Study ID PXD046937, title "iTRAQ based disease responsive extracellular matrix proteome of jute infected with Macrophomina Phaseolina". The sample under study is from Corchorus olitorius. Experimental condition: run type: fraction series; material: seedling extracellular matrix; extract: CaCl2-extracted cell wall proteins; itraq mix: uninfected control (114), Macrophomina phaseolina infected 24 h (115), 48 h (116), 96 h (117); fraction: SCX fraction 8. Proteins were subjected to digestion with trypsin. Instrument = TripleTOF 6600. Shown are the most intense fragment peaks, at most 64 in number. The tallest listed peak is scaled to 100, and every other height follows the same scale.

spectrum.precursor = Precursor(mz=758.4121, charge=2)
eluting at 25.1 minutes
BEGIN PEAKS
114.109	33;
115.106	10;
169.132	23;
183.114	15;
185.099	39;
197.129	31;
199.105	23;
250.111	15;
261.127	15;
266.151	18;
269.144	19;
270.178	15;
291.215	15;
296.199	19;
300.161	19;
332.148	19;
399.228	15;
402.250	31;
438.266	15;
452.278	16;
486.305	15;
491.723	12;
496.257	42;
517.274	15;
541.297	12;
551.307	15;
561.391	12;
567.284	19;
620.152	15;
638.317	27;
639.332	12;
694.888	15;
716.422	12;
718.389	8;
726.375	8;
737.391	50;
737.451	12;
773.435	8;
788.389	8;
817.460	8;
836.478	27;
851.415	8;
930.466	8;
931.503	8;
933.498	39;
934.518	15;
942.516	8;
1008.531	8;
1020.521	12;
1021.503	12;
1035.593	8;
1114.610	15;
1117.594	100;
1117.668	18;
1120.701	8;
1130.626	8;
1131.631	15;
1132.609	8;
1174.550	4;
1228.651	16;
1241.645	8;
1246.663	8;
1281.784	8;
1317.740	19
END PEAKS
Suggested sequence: VGIEPSPVVAAFSSR, probability 0.99
Mods: none | Share of listed intensity explained: 40% | Backbone bonds with an ion: 9 of 14 | From protein: Peptidase S8/S53 domain-containing protein (COLO4_11530, A0A1R3K412) | Species: Corchorus olitorius | Measured neutral mass: 1514.810 Da | Residues the ladder does not order: V1-I3, F12-R15
Peak labels:
b3+ 270.178
PVV internal 296.199
y3-NH3+ 332.148
b4+ 399.228
PVVAA internal 438.266
y4+ 496.257
PSPVVA internal 551.307
y5+ 567.284
y6+ 638.317
y7+ 737.391
y8+ 836.478
b10-H2O+ 931.503
y9+ 933.498
y10+ 1020.521
y11+ 1117.594
y12-H2O+ 1228.651
y12+ 1246.663